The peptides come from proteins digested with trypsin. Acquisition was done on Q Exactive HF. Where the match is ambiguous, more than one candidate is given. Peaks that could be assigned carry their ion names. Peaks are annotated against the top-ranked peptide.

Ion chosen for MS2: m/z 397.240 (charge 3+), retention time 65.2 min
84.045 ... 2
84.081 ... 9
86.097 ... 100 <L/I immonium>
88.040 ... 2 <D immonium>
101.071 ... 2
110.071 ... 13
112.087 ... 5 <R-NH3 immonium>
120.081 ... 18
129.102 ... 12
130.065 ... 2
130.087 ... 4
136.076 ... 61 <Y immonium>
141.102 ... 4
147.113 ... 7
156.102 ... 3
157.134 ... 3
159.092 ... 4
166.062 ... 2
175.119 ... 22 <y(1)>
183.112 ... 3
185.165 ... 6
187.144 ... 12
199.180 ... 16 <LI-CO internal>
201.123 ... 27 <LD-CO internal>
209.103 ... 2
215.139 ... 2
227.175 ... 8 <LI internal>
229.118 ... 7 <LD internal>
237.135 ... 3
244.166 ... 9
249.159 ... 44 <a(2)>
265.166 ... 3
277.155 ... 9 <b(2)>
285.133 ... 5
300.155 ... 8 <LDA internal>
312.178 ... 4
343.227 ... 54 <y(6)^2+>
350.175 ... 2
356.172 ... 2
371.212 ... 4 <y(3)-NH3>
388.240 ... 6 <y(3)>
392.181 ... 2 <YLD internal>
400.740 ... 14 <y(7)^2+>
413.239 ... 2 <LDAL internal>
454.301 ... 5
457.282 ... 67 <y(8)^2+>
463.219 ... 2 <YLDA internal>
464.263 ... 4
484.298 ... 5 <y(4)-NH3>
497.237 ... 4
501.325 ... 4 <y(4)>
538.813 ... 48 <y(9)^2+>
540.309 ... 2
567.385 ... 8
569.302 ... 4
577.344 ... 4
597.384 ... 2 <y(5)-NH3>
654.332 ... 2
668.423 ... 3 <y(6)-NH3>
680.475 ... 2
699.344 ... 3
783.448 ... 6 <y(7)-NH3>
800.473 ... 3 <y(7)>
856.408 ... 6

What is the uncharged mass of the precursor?
Neutral mass: 1188.698 Da; formula: (m/z − 1.00728) × 3.

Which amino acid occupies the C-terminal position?
Arginine (R).

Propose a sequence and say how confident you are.
LYLDALIGRR
Est. probability: 0.99